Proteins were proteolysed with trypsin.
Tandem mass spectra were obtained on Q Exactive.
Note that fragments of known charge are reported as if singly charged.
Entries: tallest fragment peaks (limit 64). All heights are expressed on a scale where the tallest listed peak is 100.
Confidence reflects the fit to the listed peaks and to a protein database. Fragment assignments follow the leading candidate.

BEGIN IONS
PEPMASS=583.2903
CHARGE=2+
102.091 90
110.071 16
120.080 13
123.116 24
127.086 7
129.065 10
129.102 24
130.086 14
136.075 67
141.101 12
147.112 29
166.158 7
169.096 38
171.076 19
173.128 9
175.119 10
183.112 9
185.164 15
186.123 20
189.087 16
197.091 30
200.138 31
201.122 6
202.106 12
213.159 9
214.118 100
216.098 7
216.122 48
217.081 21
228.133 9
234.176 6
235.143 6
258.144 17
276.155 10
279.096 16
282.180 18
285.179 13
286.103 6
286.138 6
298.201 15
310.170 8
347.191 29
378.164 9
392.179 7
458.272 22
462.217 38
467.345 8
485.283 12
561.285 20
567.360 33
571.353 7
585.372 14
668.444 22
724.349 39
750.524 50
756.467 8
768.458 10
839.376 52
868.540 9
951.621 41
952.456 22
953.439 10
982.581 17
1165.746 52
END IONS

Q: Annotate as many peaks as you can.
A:
  147.112 y1
  276.155 y2
  347.191 y3
  462.217 y4
  561.285 y5
  724.349 y6
  839.376 y7
  952.456 y8
  214.118 b2
  129.102 y1-H2O
  130.086 y1-NH3
  258.144 y2-H2O
  197.091 b2-NH3
  186.123 a2
  286.138 internal VDA
  378.164 internal DYV
  392.179 internal IDY
  136.075 imm. Y

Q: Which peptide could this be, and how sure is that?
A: VNIDYVDAEK
Posterior probability: 99%

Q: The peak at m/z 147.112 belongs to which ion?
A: At m/z 147.112 the ion is y1, which denotes the last residue (K), charge 1+.

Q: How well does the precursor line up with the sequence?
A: Computed m/z 583.2904, giving -0.2 ppm error.